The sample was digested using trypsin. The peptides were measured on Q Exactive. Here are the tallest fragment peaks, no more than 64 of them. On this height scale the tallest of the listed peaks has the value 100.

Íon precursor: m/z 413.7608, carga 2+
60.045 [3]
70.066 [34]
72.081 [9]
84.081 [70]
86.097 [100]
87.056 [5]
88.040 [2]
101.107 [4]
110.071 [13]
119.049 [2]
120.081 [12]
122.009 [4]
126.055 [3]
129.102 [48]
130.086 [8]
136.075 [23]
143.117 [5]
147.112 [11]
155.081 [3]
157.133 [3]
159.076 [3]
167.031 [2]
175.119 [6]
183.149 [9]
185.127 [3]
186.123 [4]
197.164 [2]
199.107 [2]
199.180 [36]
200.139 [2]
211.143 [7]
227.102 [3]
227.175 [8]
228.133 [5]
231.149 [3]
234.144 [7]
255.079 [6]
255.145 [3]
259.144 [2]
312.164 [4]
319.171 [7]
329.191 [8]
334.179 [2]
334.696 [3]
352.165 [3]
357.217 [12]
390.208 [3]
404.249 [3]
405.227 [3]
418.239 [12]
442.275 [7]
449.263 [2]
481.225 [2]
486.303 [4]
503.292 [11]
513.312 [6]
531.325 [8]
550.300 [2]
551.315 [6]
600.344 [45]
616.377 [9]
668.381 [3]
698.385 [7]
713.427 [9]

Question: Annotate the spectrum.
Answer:
175.119	y(1) +R
329.191	y(3) +GP
442.275	y(4) +L
513.312	y(5) +A
600.344	y(6) +S
713.427	y(7) +L
357.217	y(7)(2+)
227.175	b(2) +LL
255.145	y(2)-NH3
312.164	y(3)-NH3
199.180	a(2)
155.081	int(GP)
157.133	int(AL-CO)
159.076	int(SA)
185.127	int(AL)
60.045	Imm-S
70.066	Imm-P
86.097	Imm-L/I

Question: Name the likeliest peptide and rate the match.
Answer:
- LLSALGPR - near certain, 99%

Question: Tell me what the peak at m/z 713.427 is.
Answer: The annotation at m/z 713.427 is y(7), which stands for the last 7 residues (LSALGPR), charge 1+.

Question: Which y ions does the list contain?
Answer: y1, y3, y4, y5, y6 and y7.

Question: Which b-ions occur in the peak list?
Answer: b2.